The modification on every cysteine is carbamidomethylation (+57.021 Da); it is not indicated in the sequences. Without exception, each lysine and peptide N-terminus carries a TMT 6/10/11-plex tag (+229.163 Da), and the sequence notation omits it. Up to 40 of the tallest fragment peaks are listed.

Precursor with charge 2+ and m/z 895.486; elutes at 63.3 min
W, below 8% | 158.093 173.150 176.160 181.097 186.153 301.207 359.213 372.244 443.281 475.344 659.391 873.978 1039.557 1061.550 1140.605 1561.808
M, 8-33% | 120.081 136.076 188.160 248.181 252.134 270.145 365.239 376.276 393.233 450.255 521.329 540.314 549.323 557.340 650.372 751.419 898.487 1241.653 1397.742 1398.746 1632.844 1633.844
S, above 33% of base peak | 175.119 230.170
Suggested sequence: YGVTTFYTAPTAIR
Estimated confidence: firm
Alternatives: -
Modified residues: only the fixed ones
Elemental formula: C81[13C]4H129N18[15N]O23
Share of listed intensity explained: 72%
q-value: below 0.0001
Protein: Acetyl-coenzyme A synthetase (acsA, Q31NI7)
Location: 356-369
Order not fixed by the main ion series: T8-A9, P10-I13
Fragment annotation:
mz,ion
120.08,F immonium
136.08,Y immonium
158.09,y1-NH3
175.12,y1
230.17,intact tag
252.13,int(TAP-H2O)
270.15,int(TAP)
365.24,a1
393.23,b1
450.26,b2
521.33,a3
540.31,y5-NH3
549.32,b3
557.34,y5
650.37,b4
751.42,b5
898.49,b6
1039.56,y9
1061.55,b7
1140.61,y10
1241.65,y11
1397.74,y13
1398.75,y13 isotope

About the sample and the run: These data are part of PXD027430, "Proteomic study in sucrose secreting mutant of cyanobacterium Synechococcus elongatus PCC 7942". Sample: Synechococcus elongatus PCC 7942 = FACHB-805. Sample details: strain: PCC 7942. The digest was prepared with trypsin. Spectra from Q Exactive HF.